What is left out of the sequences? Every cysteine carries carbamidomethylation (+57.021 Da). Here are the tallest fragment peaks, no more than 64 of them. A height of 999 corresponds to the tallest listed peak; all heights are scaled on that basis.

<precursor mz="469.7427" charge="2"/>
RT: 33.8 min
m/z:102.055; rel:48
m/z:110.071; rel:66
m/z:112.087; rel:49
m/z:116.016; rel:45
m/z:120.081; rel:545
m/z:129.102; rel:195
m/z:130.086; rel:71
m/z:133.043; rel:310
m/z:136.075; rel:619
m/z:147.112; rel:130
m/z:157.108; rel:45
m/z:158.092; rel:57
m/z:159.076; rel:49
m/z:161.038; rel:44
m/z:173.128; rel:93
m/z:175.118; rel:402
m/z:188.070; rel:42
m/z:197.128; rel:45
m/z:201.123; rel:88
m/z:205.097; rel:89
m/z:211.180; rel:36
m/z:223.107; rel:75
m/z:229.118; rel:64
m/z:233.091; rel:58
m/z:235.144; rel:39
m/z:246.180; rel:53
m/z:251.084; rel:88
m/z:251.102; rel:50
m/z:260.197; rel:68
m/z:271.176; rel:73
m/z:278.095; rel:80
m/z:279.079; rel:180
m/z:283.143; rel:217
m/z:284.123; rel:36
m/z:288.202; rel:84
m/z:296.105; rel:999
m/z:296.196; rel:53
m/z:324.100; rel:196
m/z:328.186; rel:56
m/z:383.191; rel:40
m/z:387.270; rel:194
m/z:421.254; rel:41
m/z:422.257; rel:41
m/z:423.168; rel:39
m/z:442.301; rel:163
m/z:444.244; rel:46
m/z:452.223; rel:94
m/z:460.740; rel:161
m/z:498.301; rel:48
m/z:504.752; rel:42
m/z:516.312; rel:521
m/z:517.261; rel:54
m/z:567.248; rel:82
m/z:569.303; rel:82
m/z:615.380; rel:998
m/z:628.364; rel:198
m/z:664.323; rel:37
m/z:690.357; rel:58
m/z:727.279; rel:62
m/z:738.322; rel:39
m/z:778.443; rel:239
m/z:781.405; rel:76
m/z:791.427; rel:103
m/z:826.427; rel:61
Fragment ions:
102.055	imm E
112.087	imm R-NH3
133.043	a1
136.075	imm Y
157.108	y1-H2O
158.092	y1-NH3
175.118	y1
201.123	int VE-CO
229.118	int VE
271.176	y2-NH3
288.202	y2
296.105	a2
324.100	b2
328.186	int VEV
387.270	y3
423.168	b3
498.301	y4-H2O
516.312	y4
615.380	y5
778.443	y6
Best hit: CYVEVIR
Probability correct: 99%
Mass error: +1.8 ppm | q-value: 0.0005 | From protein: Golgi apparatus protein 1-like isoform X1 (LOC116292546, A0A6P8HIS0) | Residues: 1009-1015 | Precursor neutral mass: 937.471 Da | Order not fixed by the main ion series: none

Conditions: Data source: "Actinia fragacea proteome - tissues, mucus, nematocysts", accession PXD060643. Source organism: Actinia fragacea. Proteolytic enzyme: trypsin. MS/MS acquired on Q Exactive HF.